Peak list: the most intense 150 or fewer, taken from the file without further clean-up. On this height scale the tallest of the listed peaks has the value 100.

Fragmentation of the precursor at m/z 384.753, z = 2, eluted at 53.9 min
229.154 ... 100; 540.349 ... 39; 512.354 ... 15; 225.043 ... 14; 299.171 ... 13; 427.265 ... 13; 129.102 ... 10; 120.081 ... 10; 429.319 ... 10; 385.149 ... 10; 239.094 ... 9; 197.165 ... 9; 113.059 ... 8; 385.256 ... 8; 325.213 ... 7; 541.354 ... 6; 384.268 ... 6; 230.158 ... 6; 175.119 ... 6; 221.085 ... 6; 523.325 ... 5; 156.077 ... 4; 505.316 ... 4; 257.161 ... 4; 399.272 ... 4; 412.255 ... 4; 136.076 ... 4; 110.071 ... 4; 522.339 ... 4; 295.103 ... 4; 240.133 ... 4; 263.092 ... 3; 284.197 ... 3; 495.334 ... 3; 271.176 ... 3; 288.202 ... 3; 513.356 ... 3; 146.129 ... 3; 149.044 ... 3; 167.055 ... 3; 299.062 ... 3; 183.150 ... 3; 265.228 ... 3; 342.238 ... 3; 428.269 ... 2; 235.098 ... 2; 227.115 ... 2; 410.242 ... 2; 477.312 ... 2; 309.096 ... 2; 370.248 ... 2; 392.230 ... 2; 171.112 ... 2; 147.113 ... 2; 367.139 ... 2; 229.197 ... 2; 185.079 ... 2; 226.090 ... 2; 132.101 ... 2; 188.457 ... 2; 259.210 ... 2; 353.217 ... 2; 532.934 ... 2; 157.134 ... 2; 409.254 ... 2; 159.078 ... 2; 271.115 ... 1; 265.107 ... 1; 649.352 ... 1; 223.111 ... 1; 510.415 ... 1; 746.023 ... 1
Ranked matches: {"KQGLLPL": "fairly confident, 90%"}
Mods: none; Chemical formula: C36H65N9O9; Calculated mass: 767.4905 Da; Explained intensity: 54%; Protein: Aconitate hydratase, mitochondrial (ACO2, Q99798); Protein positions: 701-707; Observed mass: 767.491 Da
Peak assignments: 132.101 = y1 +L; 229.154 = y2 +P; 342.238 = y3 +L; 257.161 = b2 +KQ; 427.265 = b4 +GL; 540.349 = b5 +L; 240.133 = b2-NH3; 409.254 = b4-H2O; 410.242 = b4-NH3; 522.339 = b5-H2O; 523.325 = b5-NH3; 399.272 = a4; 512.354 = a5; 171.112 = internal-GL; 284.197 = internal-GLL; 299.171 = internal-QGL; 412.255 = internal-QGLL; 230.158 = y2 iso1; 428.269 = b4 iso1; 513.356 = a5 iso1; 541.354 = b5 iso1

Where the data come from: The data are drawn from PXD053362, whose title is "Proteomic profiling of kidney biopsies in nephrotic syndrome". The sample under study is from Homo sapiens. Sample conditions: material: laser-microdissected kidney biopsy tissue (FFPE); clinical group: idiopathic nephrotic syndrome. Digested with trypsin. The instrument in this experiment was Orbitrap Exploris 480; ions were fragmented by HCD.